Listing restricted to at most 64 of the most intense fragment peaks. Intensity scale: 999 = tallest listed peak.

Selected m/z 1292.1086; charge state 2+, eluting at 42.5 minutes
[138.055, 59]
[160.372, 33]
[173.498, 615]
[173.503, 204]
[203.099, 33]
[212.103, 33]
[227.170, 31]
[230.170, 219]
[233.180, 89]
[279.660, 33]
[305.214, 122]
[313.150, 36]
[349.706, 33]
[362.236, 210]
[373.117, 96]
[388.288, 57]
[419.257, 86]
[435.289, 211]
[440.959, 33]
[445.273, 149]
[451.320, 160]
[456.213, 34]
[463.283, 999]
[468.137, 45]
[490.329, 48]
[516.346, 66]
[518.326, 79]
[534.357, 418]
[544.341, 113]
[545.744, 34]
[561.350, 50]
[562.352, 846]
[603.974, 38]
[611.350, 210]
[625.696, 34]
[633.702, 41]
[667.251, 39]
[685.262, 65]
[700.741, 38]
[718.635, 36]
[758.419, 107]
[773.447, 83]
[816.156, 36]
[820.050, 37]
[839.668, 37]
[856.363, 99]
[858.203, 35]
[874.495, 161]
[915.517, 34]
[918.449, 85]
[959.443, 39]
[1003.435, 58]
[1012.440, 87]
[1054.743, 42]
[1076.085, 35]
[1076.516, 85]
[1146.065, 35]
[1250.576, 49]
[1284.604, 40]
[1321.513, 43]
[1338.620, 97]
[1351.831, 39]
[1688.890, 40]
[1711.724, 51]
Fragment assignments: 451.32 (y1), 611.35 (y2), 758.42 (y3), 918.45 (y4), 1076.52 (y6), 1250.58 (y8), 362.24 (b1), 463.28 (b2), 562.35 (b3), 773.45 (b6), 874.50 (b7), 445.27 (b2-H2O), 544.34 (b3-H2O), 435.29 (a2), 534.36 (a3), 212.10 (int(PGG)), 313.15 (int(PGGT)), 373.12 (int(PC[+57.0215]D)), 468.14 (int(C[+57.0215]FC[+57.0215])), 305.21 (intact tag)
Proposed peptide: [+304.2071]-GTVPGGTPC[+57.0215]DSSSGTC[+57.0215]FC[+57.0215]K[+304.2071] (high, 99%)
Modified residues: a TMTpro tag on the N-terminus, carbamidomethylation on C9, carbamidomethylation on C16, carbamidomethylation on C18 and a TMTpro tag on K19
Mass error: -1.3 ppm
Bonds covered: 11 of 18
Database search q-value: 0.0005
Protein's organism: Rattus norvegicus
Precursor neutral mass: 2582.203 Da

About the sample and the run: Material from Rattus norvegicus was analysed. The sample: material: whole brain. The peptides result from digestion with trypsin. Instrument: Orbitrap Fusion; fragmentation: HCD.